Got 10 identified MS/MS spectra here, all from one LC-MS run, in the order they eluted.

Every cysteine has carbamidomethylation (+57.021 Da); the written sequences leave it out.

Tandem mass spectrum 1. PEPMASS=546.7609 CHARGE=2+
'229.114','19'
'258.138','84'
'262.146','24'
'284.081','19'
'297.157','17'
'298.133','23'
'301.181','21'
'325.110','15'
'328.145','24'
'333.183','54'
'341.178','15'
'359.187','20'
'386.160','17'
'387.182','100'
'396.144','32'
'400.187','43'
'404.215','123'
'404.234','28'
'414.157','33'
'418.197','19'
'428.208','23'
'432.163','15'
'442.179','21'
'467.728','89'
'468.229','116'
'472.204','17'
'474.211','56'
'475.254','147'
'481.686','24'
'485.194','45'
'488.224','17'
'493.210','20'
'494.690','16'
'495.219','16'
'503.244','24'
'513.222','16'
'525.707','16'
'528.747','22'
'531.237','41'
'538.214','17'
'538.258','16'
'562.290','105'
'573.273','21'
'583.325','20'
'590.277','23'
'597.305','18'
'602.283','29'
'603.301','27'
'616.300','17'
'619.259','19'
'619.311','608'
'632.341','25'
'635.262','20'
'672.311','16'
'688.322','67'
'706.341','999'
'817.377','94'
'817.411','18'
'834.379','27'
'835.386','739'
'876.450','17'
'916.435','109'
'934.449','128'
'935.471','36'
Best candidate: SAVESGSAAASR (confident, 99%)
Elemental formula: C42H73N15O19 | Intensity explained: 79% | Bonds covered: 10 of 11 | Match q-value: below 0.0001 | Observed mass: 1091.507 Da
What each peak is:
int(VE): 229.114
b_3: 258.138
y_2: 262.146
y_3: 333.183
a_4: 359.187
b_4: 387.182
y_4: 404.215
y_9++: 418.197
y_10++: 467.728
b_5: 474.211
y_5: 475.254
y_11++: 503.244
b_6-H2O: 513.222
b_6: 531.237
parent-NH3++: 538.258
y_6: 562.290
y_7-NH3: 602.283
y_7: 619.311
y_8-H2O: 688.322
y_8: 706.341
y_9-H2O: 817.377
y_9: 835.386
y_10-H2O: 916.435
y_10: 934.449

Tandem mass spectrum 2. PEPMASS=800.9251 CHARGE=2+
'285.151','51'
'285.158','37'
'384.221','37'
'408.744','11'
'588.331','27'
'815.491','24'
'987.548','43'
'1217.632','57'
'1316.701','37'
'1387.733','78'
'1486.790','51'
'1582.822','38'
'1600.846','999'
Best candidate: NVAVTEGDKVEAQIK (confident, 99%)
Elemental formula: C68H117N19O25 | Intensity explained: 93% | Bonds covered: 7 of 14 | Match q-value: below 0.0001 | Observed mass: 1599.836 Da
What each peak is:
b_3: 285.158
b_4: 384.221
y_5: 588.331
y_7: 815.491
y_9: 987.548
y_11: 1217.632
y_12: 1316.701
y_13: 1387.733
y_14: 1486.790
parent: 1600.846

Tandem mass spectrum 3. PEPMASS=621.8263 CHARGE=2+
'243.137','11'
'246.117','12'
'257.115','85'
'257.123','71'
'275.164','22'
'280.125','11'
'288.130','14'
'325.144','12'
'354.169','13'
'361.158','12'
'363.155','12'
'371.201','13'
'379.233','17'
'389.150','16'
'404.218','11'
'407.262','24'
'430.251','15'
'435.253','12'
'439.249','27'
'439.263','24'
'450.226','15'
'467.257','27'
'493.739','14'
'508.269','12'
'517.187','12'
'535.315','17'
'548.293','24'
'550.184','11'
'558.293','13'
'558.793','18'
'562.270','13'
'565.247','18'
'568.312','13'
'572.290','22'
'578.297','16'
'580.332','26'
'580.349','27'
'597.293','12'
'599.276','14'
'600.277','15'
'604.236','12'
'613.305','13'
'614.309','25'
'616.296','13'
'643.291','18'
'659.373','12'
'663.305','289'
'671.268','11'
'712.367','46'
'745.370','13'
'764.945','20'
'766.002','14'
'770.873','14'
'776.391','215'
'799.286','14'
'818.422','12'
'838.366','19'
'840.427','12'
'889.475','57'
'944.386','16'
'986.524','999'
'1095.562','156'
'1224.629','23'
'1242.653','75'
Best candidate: AGQPLIDCIQK (confident, 99%)
Elemental formula: C53H91N15O17S | Intensity explained: 64% | Bonds covered: 4 of 10 | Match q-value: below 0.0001 | Observed mass: 1241.638 Da
What each peak is:
b_3: 257.123
b_4: 354.169
int(PLID): 439.249
a_5: 439.263
b_5-NH3: 450.226
b_5: 467.257
b_6: 580.349
parent-NH3++: 613.305
y_5: 663.305
int(PLIDCI): 712.367
y_6: 776.391
b_8-NH3: 838.366
y_7: 889.475
y_8: 986.524

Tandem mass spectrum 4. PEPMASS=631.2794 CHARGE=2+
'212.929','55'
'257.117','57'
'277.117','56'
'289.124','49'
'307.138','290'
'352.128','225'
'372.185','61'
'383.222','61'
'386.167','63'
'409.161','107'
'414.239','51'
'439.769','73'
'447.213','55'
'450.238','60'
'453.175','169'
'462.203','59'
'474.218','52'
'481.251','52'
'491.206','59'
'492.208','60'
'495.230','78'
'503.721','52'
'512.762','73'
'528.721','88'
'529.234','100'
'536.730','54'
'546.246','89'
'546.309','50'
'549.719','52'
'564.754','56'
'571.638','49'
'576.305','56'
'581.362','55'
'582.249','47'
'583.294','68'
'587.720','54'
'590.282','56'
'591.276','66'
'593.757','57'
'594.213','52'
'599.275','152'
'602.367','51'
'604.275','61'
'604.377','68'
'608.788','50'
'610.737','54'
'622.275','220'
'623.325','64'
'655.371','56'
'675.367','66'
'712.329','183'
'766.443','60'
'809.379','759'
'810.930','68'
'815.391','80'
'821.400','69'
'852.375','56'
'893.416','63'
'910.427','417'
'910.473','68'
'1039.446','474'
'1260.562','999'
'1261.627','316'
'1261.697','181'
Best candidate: GFM(+15.99)TPEYICK (confident, 99%)
Elemental formula: C56H84N12O17S2 | Intensity explained: 43% | Bonds covered: 6 of 9 | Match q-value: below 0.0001 | Observed mass: 1260.544 Da
What each peak is:
y_2: 307.138
b_3: 352.128
b_4: 453.175
int(TPEY): 491.206
y_8++: 529.234
y_4: 583.294
y_9-H2O++: 593.757
parent-CH4SO++: 599.275
parent-H2O++: 622.275
y_5: 712.329
y_6: 809.379
y_7-NH3: 893.416
y_7: 910.427
y_8-H2O: 1039.446

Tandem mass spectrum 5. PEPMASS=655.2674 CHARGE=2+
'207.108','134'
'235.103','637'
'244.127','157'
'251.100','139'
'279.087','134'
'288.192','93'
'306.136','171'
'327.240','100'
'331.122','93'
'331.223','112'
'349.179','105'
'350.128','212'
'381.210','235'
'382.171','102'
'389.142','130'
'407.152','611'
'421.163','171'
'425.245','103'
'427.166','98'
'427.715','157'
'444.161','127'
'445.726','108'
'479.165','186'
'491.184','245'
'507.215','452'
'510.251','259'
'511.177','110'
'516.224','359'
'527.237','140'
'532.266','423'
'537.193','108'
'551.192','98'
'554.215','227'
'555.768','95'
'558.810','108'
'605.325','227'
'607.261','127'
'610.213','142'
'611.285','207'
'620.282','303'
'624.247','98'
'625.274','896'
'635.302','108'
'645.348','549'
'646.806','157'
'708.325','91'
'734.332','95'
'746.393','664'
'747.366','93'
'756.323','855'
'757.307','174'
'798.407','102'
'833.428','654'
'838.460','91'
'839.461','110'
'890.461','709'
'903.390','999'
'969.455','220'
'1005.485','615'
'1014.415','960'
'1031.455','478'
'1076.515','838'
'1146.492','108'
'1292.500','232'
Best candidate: YDQFMDEYAK (confident, 99%)
Elemental formula: C59H80N12O20S | Intensity explained: 39% | Bonds covered: 7 of 9 | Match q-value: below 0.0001 | Observed mass: 1308.520 Da
What each peak is:
a_2: 251.100
y_3: 381.210
b_3-H2O: 389.142
b_3: 407.152
y_8-H2O++: 507.215
y_4: 510.251
y_8++: 516.224
b_4-NH3: 537.193
b_4: 554.215
y_5-H2O: 607.261
y_5: 625.274
y_6: 756.323
y_7: 903.390
y_8-NH3: 1014.415
y_8: 1031.455
y_9: 1146.492

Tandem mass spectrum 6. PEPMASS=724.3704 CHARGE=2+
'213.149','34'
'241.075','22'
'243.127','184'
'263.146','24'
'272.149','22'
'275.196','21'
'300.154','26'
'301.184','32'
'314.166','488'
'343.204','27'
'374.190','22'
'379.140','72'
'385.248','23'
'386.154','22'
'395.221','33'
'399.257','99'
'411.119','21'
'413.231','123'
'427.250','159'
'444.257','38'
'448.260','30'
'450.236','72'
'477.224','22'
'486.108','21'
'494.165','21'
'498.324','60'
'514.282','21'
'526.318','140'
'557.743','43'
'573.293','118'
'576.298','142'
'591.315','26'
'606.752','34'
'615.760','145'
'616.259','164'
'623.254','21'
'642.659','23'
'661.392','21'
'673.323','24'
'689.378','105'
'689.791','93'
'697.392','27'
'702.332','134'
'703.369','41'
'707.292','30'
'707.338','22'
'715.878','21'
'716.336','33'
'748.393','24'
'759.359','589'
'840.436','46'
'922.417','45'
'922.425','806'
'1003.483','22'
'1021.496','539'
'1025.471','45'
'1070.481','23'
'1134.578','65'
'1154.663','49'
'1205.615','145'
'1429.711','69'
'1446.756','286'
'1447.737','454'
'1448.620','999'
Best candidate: IEAIVYGEETAPR (confident, 99%)
Elemental formula: C64H102N16O22 | Intensity explained: 51% | Bonds covered: 9 of 12 | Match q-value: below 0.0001 | Observed mass: 1446.726 Da
What each peak is:
b_2: 243.127
b_3: 314.166
y_3: 343.204
a_4: 399.257
b_4: 427.250
y_4: 444.257
a_5: 498.324
b_5: 526.318
y_5: 573.293
b_6: 689.378
y_6: 702.332
y_7: 759.359
y_8: 922.425
y_9-H2O: 1003.483
y_9: 1021.496
y_10: 1134.578
y_11: 1205.615

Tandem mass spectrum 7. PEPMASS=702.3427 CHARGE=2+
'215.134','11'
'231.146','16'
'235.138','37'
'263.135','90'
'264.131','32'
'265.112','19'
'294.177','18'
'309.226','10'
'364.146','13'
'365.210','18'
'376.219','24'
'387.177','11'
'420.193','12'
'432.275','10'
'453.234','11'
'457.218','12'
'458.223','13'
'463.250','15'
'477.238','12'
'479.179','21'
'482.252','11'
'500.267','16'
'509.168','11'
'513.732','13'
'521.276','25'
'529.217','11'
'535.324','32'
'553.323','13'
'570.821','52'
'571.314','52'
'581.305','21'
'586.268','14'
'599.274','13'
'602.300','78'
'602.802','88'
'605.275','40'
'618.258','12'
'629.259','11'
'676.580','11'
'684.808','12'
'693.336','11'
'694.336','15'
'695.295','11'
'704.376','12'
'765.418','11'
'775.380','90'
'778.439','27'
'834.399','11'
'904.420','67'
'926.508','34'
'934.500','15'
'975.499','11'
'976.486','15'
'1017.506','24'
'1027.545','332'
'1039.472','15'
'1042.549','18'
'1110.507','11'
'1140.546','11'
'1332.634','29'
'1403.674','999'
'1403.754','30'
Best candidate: AVDTLEGLEEEAK (fairly confident, 90%)
Elemental formula: C59H98N14O25 | Intensity explained: 47% | Bonds covered: 5 of 12 | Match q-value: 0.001 | Observed mass: 1402.671 Da
What each peak is:
y_4-H2O: 458.223
b_5: 500.267
y_5: 605.275
parent-H2O++: 693.336
y_7: 775.380
y_8: 904.420
y_9: 1017.506
y_12: 1332.634
parent: 1403.674

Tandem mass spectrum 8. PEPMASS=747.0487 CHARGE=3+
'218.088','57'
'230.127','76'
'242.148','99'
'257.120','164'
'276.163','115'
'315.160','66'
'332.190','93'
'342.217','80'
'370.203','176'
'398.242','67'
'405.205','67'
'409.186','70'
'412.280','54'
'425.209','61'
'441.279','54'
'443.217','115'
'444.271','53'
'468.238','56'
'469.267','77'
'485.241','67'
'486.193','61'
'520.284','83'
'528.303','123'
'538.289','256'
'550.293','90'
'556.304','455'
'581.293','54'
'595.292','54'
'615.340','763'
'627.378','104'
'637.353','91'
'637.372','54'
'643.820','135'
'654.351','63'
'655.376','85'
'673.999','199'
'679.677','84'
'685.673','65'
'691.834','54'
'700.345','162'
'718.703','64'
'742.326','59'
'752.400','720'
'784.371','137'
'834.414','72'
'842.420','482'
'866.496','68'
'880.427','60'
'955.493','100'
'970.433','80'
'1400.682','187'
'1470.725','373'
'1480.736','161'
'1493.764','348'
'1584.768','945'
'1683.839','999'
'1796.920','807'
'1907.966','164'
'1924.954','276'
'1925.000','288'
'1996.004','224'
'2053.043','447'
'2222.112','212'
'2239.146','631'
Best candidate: SVGAQLVNANGEAYIHPLETR (confident, 99%)
Elemental formula: C97H155N29O32 | Intensity explained: 65% | Bonds covered: 13 of 20 | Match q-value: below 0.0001 | Observed mass: 2238.124 Da
What each peak is:
int(QL): 242.148
y_2: 276.163
b_4: 315.160
y_3: 405.205
b_5-H2O: 425.209
b_5: 443.217
b_6-H2O: 538.289
y_9++: 550.293
b_6: 556.304
y_5: 615.340
a_7: 627.378
b_7-H2O: 637.372
b_7: 655.376
y_12-NH3++: 691.834
y_12++: 700.345
y_6: 752.400
y_14-NH3++: 784.371
y_15++: 842.420
y_13: 1470.725
y_14: 1584.768
y_15: 1683.839
y_16: 1796.920
y_17-NH3: 1907.966
y_17: 1925.000
y_18: 1996.004
y_19: 2053.043

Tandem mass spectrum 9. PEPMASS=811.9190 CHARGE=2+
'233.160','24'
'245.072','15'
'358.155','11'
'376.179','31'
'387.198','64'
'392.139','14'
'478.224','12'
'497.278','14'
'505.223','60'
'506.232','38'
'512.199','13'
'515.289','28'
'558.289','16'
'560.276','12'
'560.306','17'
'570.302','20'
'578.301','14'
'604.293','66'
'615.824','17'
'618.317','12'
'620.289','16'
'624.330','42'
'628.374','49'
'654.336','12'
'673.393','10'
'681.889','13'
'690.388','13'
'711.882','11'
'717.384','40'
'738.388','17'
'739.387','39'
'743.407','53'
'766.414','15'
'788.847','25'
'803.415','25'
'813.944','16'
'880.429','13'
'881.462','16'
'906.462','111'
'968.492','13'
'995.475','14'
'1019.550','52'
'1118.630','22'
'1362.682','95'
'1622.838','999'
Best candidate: FLDEVLYDIKPDR (confident, 99%)
Elemental formula: C75H115N17O23 | Intensity explained: 82% | Bonds covered: 10 of 12 | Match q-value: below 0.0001 | Observed mass: 1621.823 Da
What each peak is:
a_2: 233.160
b_3: 376.179
y_3: 387.198
y_4-H2O: 497.278
b_4: 505.223
y_4: 515.289
b_5: 604.293
y_10-NH3++: 615.824
y_10++: 624.330
y_5: 628.374
b_6: 717.384
y_12++: 738.388
y_6: 743.407
parent-NH3++: 803.415
b_7: 880.429
y_7: 906.462
b_8: 995.475
y_8: 1019.550
y_9: 1118.630
y_11: 1362.682
parent: 1622.838

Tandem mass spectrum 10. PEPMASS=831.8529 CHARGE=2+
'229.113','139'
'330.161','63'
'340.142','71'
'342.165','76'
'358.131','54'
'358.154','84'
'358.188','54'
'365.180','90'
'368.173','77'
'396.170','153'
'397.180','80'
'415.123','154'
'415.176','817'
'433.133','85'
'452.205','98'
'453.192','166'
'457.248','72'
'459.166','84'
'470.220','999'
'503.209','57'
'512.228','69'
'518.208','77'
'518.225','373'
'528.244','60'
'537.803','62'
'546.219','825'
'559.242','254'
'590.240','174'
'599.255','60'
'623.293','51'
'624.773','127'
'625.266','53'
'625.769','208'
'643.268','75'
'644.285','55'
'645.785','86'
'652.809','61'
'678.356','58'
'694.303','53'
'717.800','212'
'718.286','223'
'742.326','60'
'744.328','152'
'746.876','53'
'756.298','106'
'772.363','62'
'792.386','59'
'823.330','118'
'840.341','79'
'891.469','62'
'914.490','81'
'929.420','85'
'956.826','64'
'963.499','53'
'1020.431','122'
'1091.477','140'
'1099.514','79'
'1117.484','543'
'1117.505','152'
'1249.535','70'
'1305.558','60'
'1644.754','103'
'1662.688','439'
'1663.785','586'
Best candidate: DLEGMPEFTDYSMK (confident, 99%)
Elemental formula: C72H107N15O26S2 | Intensity explained: 50% | Bonds covered: 9 of 13 | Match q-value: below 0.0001 | Observed mass: 1661.691 Da
What each peak is:
b_2: 229.113
a_3: 330.161
b_3-H2O: 340.142
b_3: 358.154
y_3: 365.180
b_4-H2O: 397.180
b_4: 415.176
a_5: 518.225
y_4: 528.244
b_5: 546.219
y_9++: 559.242
int(PEFTD): 590.240
y_10++: 624.773
b_6-H2O: 625.266
b_6: 643.268
y_11-H2O++: 644.285
y_12++: 717.800
y_6: 744.328
parent-NH3++: 823.330
b_9: 1020.431
y_9: 1117.484
y_11: 1305.558
parent: 1662.688

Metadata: Digestion of the proteins employed trypsin.